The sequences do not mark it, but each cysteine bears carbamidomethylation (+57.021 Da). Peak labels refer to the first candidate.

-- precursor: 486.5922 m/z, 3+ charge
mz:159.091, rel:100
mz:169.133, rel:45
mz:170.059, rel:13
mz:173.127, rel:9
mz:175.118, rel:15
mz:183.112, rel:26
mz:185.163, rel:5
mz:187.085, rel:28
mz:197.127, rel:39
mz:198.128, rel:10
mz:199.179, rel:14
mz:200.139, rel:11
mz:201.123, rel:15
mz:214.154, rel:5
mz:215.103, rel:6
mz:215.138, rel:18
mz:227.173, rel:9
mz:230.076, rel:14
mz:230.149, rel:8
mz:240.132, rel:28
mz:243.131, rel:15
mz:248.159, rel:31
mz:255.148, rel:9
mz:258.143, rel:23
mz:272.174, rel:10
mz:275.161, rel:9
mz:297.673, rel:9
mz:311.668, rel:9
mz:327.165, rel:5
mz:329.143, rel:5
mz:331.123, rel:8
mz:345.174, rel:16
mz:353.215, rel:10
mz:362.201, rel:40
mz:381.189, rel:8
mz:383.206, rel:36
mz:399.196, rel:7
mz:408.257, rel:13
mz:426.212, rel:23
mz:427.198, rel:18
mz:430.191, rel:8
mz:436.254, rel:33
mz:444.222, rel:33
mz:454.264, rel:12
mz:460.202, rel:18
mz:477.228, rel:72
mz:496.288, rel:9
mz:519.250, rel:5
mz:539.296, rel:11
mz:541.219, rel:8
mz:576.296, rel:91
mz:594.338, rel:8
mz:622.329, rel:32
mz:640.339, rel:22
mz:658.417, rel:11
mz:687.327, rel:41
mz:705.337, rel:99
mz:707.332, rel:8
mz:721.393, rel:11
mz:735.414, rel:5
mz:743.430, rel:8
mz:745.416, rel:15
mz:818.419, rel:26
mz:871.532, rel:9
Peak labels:
- imm W, 159.091
- y6+, 705.337
- y5+, 576.296
- y4+, 477.228
- internal PV-CO, 169.133
- y6-H2O+, 687.327
- y3+, 362.201
- internal PV, 197.127
- internal PVW, 383.206
- b4-H2O+, 436.254
- b5-H2O+, 622.329
- y2+, 248.159
- b2-H2O+, 240.132
- y7+, 818.419
- b2+, 258.143
- b5+, 640.339
- internal LE-CO, 215.138
- y4-NH3+, 460.202
- y3-NH3+, 345.174
- internal LE, 243.131
- internal DN, 230.076
- b4+, 454.264
- internal PV isotope, 198.128
- b5-H2O++, 311.668
- internal PVWL, 496.288
- a2+, 230.149
- internal DNT, 331.123
- internal VDNT, 430.191
- internal VD, 215.103
- b6-H2O+, 735.414
- internal VDN, 329.143
Top candidate: EKPVWLEVDNTK (0.99)
Precursor error: -1.0 ppm
Intensity explained: 70%
Bonds covered: 8 of 11
Neutral mass: 1456.755 Da

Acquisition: Proteins were cut into peptides with trypsin. MS instrument: Q Exactive.